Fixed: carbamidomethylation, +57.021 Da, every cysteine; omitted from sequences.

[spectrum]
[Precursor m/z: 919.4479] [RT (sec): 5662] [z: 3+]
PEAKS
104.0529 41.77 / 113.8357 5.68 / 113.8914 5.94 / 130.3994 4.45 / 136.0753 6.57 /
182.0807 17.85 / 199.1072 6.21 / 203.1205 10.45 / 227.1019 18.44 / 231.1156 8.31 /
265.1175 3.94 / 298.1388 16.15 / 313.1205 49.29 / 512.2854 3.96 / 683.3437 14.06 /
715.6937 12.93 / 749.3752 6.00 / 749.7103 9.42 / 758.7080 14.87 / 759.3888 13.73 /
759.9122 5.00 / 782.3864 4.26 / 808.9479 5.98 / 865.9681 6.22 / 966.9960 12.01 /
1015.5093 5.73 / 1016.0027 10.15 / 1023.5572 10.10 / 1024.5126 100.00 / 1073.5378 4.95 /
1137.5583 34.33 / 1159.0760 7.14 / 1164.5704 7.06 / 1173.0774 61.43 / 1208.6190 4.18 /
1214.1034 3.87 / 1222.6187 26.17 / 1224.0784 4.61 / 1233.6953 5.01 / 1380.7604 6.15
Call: PTDVARVVNAPIFHVNSDDPEAVMY
Certainty: 99%
Mods: none
Formula: C122H186N32O39S
Precursor mass error: -2.1 ppm
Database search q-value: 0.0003
From protein: 2-oxoglutarate dehydrogenase complex component E1 (OGDH, Q02218)
Residues: 461-485
Species: Homo sapiens
Precursor neutral mass: 2755.322 Da
Assignments: y1 (182.0807) | y2 (313.1205) | b2 (199.1072) | b10 (1023.5572) | b10^2 (512.2854) | b12 (1233.6953) | b13 (1380.7604) | b15^2 (808.9479) | b16^2 (865.9681) | b18^2 (966.9960) | b19^2 (1024.5126) | b21^2 (1137.5583) | b22^2 (1173.0774) | b23^2 (1222.6187) | b19-18^2 (1015.5093) | b19-17^2 (1016.0027) | b22-17^2 (1164.5704) | b23-17^2 (1214.1034) | VM-28 internal (203.1205) | PE internal (227.1019) | VM internal (231.1156) | PEA internal (298.1388) | immonium M (104.0529) | immonium Y (136.0753)

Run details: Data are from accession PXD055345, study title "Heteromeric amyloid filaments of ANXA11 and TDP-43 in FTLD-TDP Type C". Species of origin: Homo sapiens. Sample details: material: prefrontal cortex, sarkosyl-insoluble filament extract; clinical group: FTLD-TDP type C; extract: sarkosyl-insoluble, chymotrypsin digest; fraction: 1. The digesting enzyme was chymotrypsin. Instrument used: Q Exactive Plus. Fragmentation used: HCD.